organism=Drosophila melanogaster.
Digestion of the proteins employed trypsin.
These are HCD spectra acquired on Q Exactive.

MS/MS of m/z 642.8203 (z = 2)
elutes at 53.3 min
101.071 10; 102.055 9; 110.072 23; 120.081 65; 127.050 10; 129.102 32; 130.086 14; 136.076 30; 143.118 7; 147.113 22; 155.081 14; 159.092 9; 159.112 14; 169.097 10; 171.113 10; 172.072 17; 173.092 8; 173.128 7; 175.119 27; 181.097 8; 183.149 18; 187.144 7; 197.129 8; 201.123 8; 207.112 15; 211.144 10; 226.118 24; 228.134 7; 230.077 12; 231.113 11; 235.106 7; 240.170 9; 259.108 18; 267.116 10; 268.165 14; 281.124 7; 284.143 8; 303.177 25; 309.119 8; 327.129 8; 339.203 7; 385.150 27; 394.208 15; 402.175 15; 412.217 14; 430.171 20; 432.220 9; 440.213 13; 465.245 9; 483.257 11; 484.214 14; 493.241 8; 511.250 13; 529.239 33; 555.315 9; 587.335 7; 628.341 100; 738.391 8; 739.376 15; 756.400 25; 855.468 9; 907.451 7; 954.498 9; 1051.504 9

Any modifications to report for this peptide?
Yes (cyclisation to pyroglutamate on the N-terminus).

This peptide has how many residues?
Residues: 11.

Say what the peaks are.
y_5 628.34 | imm F 120.08 | b_5 529.24 | y_1 175.12 | y_6 756.40 | y_2 303.18 | b_4 430.17 | b_2 259.11 | y_6-NH3 739.38 | a_4 402.18 | a_2 231.11 | imm Q 101.07 | y_3 432.22 | y_7 855.47 | imm E 102.06 | y_6-H2O 738.39

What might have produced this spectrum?
[Gln->pyro-Glu]-QFGNVQPVEQR
Assignment confidence: almost certain

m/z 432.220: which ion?
Peak at m/z 432.220, assigned y_3: the last 3 residues (EQR), charge 1+.

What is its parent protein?
Uncharacterized protein (CG12608, C5I7E2), residues 317 to 327; it is shared, with other genes numbering 1.

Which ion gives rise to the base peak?
The signal at m/z 628.341 corresponds to y_5, namely the last 5 residues (PVEQR), charge 1+.